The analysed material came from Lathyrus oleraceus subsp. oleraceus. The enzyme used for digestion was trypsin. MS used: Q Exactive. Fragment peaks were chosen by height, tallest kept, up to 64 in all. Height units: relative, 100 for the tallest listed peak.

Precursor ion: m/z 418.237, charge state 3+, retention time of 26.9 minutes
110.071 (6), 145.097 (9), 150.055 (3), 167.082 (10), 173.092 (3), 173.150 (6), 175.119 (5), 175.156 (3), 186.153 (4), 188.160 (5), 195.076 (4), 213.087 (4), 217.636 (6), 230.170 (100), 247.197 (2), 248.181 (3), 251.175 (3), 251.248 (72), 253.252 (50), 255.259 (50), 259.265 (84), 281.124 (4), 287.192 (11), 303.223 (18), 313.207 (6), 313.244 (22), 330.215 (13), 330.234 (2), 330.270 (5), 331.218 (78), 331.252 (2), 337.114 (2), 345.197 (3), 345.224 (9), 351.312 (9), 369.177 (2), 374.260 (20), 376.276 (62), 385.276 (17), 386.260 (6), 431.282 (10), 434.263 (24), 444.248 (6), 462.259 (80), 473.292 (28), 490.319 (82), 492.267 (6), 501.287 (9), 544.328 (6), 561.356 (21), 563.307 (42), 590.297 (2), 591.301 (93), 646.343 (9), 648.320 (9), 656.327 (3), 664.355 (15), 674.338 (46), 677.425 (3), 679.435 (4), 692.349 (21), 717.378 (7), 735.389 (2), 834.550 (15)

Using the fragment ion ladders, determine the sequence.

The 3+ precursor at m/z 418.237 corresponds to a neutral mass of 1251.689 Da.

In the y series, reading runs from the C-terminus and begins at water plus a proton (19.018):
y1 376.276: +357.258 = K(+229.16)
y2 490.319: +114.043 = N
y3 561.356: +71.037 = A
Going from the last y ion to the whole peptide (MH+): 691.34 = an open gap

The b ions, taken from the N-terminus, build up from a proton (1.007):
b1 331.218: +330.211 = T with the terminal +229.16
b2 462.259: +131.041 = M
b3 591.301: +129.042 = E
b4 692.349: +101.048 = T
Spacing between the final b ion and MH+ minus water: 542.34 = an open gap

Matched to (tmt)-TMETANK(tmt), 1251.690 Da calc.

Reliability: 99%
Annotated peaks: 230.170 -> whole tag, 591.301 -> b3, 490.319 -> y2, 462.259 -> b2, 331.218 -> b1, 376.276 -> y1, 674.338 -> b4-H2O, 563.307 -> a3, 473.292 -> y2-NH3, 434.263 -> a2, 692.349 -> b4, 561.356 -> y3, 303.223 -> a1, 664.355 -> a4, 145.097 -> internal-TA-CO, 444.248 -> b2-H2O, 544.328 -> y3-NH3, 173.092 -> internal-TA